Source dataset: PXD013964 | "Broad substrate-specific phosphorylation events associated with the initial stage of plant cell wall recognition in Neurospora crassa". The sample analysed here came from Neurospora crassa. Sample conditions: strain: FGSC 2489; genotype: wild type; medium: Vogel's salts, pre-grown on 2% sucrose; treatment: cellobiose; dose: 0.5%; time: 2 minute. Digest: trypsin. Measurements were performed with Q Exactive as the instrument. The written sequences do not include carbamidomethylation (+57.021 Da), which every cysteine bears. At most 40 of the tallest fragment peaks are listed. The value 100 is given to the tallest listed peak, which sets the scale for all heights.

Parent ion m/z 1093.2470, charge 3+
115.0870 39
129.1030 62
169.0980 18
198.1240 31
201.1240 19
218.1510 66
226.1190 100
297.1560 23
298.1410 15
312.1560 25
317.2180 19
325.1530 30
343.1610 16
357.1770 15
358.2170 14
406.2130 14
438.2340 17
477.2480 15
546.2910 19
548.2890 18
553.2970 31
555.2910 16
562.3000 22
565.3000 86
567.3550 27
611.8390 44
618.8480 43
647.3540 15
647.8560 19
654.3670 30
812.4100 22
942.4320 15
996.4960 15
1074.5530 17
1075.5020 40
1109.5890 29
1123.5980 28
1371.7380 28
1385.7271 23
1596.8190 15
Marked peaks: 218.1510 [y_2 +KA]; 317.2180 [y_3 +V]; 1371.7380 [y_13]; 1596.8190 [y_15 +PQ]; 343.1610 [b_4]; 996.4960 [b_11]; 1109.5890 [b_12 +I]; 201.1240 [y_2-NH3]; 325.1530 [b_4-H2O]; 438.2340 [b_5-H2O]; 297.1560 [int. QPA]; 298.1410 [int. PAE]
Best candidate: EGGVLGDVAPTILAAM(ox)GLPQPAEMTGQNLLVKA
Estimated confidence: 0.55